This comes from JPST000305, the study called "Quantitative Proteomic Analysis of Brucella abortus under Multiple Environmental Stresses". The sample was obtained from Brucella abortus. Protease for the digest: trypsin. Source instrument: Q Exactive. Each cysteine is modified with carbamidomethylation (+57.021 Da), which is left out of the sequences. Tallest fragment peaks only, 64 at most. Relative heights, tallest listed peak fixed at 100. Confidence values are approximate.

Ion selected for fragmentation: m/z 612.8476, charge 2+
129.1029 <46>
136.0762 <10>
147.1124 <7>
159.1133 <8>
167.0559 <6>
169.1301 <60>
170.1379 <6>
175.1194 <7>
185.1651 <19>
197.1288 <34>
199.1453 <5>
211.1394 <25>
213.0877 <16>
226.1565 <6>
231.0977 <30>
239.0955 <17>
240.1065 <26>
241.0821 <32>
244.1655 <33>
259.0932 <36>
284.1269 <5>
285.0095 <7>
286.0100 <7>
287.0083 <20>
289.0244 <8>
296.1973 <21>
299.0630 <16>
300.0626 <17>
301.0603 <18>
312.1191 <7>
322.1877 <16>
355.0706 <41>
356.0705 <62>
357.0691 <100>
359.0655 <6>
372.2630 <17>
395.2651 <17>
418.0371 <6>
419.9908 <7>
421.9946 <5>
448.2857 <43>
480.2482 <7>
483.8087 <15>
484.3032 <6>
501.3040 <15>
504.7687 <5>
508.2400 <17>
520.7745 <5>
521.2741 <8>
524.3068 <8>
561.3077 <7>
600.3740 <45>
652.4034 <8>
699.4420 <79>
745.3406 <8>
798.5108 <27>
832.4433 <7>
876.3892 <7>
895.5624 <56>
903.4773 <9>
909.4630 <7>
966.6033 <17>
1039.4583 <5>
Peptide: EEAPVVVEKPK
ID confidence: 99%
Formula: C55H93N13O18; Theoretical neutral mass: 1223.6762 Da; Mass error: +3.7 ppm; Share of listed intensity explained: 47%; Backbone bonds with an ion: 9 of 10; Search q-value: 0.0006; Protein match: Transcriptional regulator (BruAb1_0591, Q57EG5); Observed mass: 1223.681 Da; Order not shown by the fragments: none
Fragment assignments:
| m/z | ion |
|---|---|
| 129.10 | y1-H2O |
| 147.11 | y1 |
| 226.16 | y2-H2O |
| 231.10 | a2 |
| 241.08 | b2-H2O |
| 244.17 | y2 |
| 259.09 | b2 |
| 296.20 | int. PVV |
| 312.12 | b3-H2O |
| 372.26 | y3 |
| 395.27 | int. PVVV |
| 448.29 | y8 2+ |
| 483.81 | y9 2+ |
| 501.30 | y4 |
| 508.24 | b5-H2O |
| 524.31 | int. PVVVE |
| 600.37 | y5 |
| 652.40 | int. PVVVEK |
| 699.44 | y6 |
| 798.51 | y7 |
| 895.56 | y8 |
| 966.60 | y9 |